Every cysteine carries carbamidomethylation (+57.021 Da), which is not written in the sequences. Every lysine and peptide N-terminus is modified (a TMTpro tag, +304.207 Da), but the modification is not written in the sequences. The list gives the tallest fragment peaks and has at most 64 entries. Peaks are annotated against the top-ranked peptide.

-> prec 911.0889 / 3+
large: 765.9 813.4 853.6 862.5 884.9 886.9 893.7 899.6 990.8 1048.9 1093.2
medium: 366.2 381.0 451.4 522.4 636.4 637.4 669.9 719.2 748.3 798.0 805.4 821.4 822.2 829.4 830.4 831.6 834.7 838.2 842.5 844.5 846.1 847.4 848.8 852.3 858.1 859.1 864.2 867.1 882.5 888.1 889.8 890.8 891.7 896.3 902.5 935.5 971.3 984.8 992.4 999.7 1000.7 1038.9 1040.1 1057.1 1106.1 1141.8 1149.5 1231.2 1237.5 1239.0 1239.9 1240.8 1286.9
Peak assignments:
y1 +K 451.4
y2 +A 522.4
y3 +N 636.4
y6 +NLE 992.4
y11++ 834.7
b4++ 381.0
b15++ 1048.9
b5-H2O 829.4
b5-NH3 830.4
b12-H3PO4++ 821.4
b15-H3PO4++ 999.7
y3 isotope 637.4
Best hit: SPRDSGCYESS(ph)ENLENAK
Certainty: speculative, 35%
Could also be: SPRDSGCYES(ph)SENLENAK (speculative, 35%); SPRDS(ph)GCYESSENLENAK (speculative, 15%); S(ph)PRDSGCYESSENLENAK (speculative, 10%)
Too few site-determining ions to place the modification firmly.
Protein: SAM and SH3 domain-containing protein 1 (Sash1, P59808)
Location: 714-731
Taxon: Mus musculus
Neutral mass: 2730.245 Da

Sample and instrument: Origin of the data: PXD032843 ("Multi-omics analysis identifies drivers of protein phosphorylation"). Species sampled: Mus musculus. Urea lysis, reduction/alkylation, Lys-C/trypsin digestion, TMT16plex (heart, kidney) or TMT11plex (liver) labelling with pooled reference channel, Fe-NTA phosphopeptide enrichment; nanoLC on Orbitrap Eclipse/Lumos, SPS-MS3, FAIMS. Experimental condition: strain: Collaborative Cross strains (mixed in multiplex); material: kidney; treatment: fasted 6 hours; extract: Fe-NTA phosphopeptide enrichment; multiplexed samples: male and female mice of 58 Collaborative Cross strains plus pooled reference. Peptides were produced with Lys-C as the protease. Dissociation method: CID. MS2 resolution: low (0.5 m/z tolerance).